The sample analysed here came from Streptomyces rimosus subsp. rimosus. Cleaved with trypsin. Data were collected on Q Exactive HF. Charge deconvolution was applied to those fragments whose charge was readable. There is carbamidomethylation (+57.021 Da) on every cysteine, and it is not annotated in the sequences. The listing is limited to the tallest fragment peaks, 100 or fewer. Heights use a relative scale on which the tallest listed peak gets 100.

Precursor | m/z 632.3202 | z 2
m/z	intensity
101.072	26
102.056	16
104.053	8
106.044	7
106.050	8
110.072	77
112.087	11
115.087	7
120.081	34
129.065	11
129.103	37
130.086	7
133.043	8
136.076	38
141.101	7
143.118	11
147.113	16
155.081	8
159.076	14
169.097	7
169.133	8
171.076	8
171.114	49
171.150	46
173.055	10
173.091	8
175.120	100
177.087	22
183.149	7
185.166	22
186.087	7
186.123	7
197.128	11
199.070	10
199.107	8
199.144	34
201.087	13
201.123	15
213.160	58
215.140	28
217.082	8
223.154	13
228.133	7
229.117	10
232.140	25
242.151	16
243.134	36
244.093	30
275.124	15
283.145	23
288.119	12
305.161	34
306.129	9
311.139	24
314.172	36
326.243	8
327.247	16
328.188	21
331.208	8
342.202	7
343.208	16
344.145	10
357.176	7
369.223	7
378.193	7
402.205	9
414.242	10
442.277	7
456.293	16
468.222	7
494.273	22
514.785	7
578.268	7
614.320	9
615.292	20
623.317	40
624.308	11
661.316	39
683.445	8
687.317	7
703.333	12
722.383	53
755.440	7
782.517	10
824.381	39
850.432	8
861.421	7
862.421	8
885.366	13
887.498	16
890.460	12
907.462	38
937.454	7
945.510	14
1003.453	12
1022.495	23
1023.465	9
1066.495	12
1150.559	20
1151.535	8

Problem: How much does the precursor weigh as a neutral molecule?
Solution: 1262.626 Da [(m/z − 1.00728) × 2].

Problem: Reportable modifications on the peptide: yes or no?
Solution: None.

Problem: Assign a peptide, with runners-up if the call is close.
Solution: LGADGQVEYVGR
Match confidence: 99%

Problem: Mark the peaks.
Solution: 101.072 is immonium Q, 102.056 is immonium E, 112.087 is immonium R-NH3, 136.076 is immonium Y, 143.118 is a2, 171.114 is b2, 175.120 is y1, 232.140 is y2, 242.151 is b3, 244.093 is GAD internal, 331.208 is y3, 357.176 is b4, 494.273 is y4, 623.317 is y5, 624.308 is b7-NH3, 722.383 is y6, 850.432 is y7, 907.462 is y8, 1022.495 is y9, 1150.559 is y11

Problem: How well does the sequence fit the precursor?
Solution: Taking 632.3200 as the calculated m/z, the error equals +0.3 ppm.